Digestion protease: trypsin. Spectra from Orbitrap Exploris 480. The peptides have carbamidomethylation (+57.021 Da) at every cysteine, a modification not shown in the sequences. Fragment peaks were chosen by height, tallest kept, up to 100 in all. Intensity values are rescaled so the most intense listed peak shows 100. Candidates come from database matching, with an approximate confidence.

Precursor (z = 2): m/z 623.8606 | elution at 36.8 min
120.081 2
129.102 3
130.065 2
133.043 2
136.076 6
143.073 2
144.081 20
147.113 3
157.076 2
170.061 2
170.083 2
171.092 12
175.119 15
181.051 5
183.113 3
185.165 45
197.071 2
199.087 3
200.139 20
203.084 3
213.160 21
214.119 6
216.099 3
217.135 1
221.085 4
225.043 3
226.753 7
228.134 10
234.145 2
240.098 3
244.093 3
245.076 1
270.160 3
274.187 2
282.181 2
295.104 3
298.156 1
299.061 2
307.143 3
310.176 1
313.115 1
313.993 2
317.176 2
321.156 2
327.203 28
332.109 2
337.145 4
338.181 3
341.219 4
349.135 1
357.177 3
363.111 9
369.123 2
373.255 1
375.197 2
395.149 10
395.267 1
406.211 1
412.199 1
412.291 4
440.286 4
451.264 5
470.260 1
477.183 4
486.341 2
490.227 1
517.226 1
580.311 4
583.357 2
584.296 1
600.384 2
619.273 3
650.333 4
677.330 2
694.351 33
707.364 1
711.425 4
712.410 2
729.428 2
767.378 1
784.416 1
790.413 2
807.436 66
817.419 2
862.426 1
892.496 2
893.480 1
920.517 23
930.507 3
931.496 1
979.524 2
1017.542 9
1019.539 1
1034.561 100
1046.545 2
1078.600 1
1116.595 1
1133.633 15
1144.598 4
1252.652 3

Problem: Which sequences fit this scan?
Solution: IVNILNEIYR [0.99]

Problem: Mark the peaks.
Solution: imm Y at 136.076 | y1 at 175.119 | a2 at 185.165 | internal NI-CO at 200.139 | b2 at 213.160 | internal VN at 214.119 | internal NE-CO at 216.099 | internal NI at 228.134 | internal NE at 244.093 | b3-NH3 at 310.176 | y2-NH3 at 321.156 | b3 at 327.203 | y2 at 338.181 | internal NIL at 341.219 | internal LNE at 357.177 | a4 at 412.291 | b4 at 440.286 | y3 at 451.264 | internal ILNE at 470.260 | y4 at 580.311 | y5-NH3 at 677.330 | y5 at 694.351 | y6-NH3 at 790.413 | y6 at 807.436 | y7 at 920.517 | y8-NH3 at 1017.542 | y8 at 1034.561 | y9-NH3 at 1116.595 | y9 at 1133.633

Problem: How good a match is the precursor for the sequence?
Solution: By calculation the m/z is 623.8613, which means an error of -1.2 ppm.

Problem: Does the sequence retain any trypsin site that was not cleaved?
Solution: None were missed.

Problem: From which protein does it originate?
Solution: Snake venom metalloproteinase (A0A1L8D5Y0, Bothrops atrox), residues 228 to 237; number of other genes with the same peptide: 2.